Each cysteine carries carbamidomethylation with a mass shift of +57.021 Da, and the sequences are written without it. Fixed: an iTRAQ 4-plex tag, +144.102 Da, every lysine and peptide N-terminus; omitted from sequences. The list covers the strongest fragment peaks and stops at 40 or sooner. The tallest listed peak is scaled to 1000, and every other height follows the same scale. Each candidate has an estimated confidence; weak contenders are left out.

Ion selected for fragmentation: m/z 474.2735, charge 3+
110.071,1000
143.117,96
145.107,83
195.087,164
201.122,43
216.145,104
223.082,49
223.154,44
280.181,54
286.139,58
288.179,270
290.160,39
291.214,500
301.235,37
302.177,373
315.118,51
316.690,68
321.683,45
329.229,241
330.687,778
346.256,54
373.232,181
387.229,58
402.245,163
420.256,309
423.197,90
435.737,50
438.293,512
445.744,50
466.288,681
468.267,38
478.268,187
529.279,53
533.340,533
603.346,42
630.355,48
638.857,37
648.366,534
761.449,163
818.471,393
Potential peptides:
1) ALHHGIDLEK: near certain, 99%
Modifications: only the fixed ones
Elemental formula: C58[13C]6H105N17[15N]2O17
Monoisotopic mass: 1419.8078 Da
Error: -6.4 ppm
Intensity explained: 87%
Bonds covered: 9 of 9
Protein match: Aspartate--tRNA ligase, cytoplasmic (DARS1, P14868)
Organism: Homo sapiens
Residues the ladder does not order: none
Annotation:
imm H 110.071
intact tag 145.107
HG internal 195.087
b1 216.145
GID internal 286.139
y1 291.214
a2 301.235
b4++ 302.177
b5-H2O++ 321.683
b2 329.229
b5++ 330.687
b6++ 387.229
y2-H2O 402.245
y2 420.256
HGID internal 423.197
b7-H2O++ 435.737
a3 438.293
b3 466.288
p-H2O+++ 468.267
y7++ 478.268
y3 533.340
b4 603.346
y4-H2O 630.355
y4 648.366
y5 761.449
y6 818.471

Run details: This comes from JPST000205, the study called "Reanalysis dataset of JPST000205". The sample was taken from Homo sapiens. Sample details: strain: HCT116; material: cells; health: colorectal cancer; itraq mix: metastatic clone (116, 117) vs non-metastatic parent clone (114, 115). Digest: trypsin. Data acquired on LTQ Orbitrap Velos.